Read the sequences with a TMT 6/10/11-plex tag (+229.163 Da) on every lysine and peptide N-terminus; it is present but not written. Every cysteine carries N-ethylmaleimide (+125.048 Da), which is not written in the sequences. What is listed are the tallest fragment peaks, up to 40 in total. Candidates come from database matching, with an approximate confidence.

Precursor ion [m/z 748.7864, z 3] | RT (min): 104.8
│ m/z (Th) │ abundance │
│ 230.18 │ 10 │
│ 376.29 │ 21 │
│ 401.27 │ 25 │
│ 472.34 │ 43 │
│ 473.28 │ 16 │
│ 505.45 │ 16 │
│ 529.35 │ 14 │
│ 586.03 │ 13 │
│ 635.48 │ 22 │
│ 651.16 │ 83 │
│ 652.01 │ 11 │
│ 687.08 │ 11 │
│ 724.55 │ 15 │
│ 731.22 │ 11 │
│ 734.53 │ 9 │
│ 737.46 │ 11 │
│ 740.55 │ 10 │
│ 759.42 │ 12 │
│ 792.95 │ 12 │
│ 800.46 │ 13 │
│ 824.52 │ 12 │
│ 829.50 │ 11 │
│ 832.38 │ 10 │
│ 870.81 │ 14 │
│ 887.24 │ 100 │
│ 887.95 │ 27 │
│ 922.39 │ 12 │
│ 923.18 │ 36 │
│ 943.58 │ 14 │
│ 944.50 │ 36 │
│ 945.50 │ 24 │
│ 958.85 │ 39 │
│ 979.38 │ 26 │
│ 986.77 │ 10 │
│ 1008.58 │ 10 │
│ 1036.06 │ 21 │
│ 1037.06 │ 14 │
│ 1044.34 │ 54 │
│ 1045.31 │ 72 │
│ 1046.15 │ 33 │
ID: VAETELAKPLFDALLR (secure, 99%)
Modifications: only the fixed ones
Intensity explained: 55%
Bonds covered: 12 of 15
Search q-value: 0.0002
Observed mass: 2243.337 Da
Fragment annotation:
mz,ion
401.27,y3
472.34,y4
473.28,y4 M+1
529.35,b3
651.16,b8++
687.08,y10++
734.53,y6
759.42,b5
829.50,b11++ or y7-H2O
887.24,b12++
923.18,y14++
943.58,b7
944.50,y8
945.50,y8 M+1
958.85,y15++
979.38,b14++
1036.06,b15++

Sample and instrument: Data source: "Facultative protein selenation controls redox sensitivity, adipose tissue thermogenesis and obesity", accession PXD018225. Sample origin: Mus musculus. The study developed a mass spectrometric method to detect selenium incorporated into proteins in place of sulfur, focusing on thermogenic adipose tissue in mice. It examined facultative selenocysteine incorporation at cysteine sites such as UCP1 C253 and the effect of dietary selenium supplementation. Protease used: trypsin. Mass spectrometer: LTQ Orbitrap Velos. Fragmentation method: CID. The fragment scans are low resolution (about ±0.5 m/z).